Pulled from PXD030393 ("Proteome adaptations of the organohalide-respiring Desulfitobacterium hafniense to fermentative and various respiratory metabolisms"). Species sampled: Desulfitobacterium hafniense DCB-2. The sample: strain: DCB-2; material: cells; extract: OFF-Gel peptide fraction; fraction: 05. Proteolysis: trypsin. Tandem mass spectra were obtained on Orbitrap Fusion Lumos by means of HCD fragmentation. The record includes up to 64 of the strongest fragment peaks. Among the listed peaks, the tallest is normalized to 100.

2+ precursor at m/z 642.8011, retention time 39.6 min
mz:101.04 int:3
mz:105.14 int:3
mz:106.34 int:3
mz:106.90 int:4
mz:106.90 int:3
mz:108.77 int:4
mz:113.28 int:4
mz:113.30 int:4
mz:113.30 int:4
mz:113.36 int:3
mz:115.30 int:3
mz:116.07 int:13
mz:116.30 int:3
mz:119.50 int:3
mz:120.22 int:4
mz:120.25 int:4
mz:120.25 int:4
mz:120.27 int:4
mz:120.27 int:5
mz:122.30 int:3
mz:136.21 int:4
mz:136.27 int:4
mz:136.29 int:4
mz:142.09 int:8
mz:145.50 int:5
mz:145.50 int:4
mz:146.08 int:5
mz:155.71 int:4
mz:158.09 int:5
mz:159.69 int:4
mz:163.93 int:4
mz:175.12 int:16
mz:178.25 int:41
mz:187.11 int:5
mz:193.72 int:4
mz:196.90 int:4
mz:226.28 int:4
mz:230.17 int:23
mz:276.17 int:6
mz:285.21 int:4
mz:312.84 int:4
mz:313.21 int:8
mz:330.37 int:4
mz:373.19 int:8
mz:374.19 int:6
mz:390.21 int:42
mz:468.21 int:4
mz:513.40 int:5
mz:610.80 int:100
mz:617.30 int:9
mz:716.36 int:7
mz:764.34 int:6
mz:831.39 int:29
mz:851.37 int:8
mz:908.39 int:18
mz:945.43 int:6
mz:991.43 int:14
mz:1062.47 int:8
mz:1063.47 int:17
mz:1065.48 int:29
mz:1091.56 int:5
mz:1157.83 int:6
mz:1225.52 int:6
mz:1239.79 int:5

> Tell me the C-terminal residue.
Arginine, written R.

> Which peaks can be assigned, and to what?
175.12 y1 +R; 276.17 y2 +T; 390.21 y3 +N; 764.34 y6 +C[Carbamidomethyl]VD; 851.37 y7 +S; 908.39 y8 +G; 158.09 y1-NH3; 373.19 y3-NH3; 617.30 b4-CH4SO; 716.36 b5-CH4SO; 831.39 b6-CH4SO; 945.43 b7-CH4SO; 991.43 b7-H2O; 610.80 precursor-CH4SO(2+); 230.17 intact tag

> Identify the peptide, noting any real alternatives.
[TMT6plex]-M[Oxidation]GSC[Carbamidomethyl]VDNTR, confident

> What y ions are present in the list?
y1, y2, y3, y6, y7 and y8.

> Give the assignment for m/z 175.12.
The peak at m/z 175.12 is the ion y1, which here means the last residue (R), charge 1+.

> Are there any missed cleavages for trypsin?
None were missed.

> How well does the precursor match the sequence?
The computed m/z is 642.7973; the error is therefore +5.9 ppm.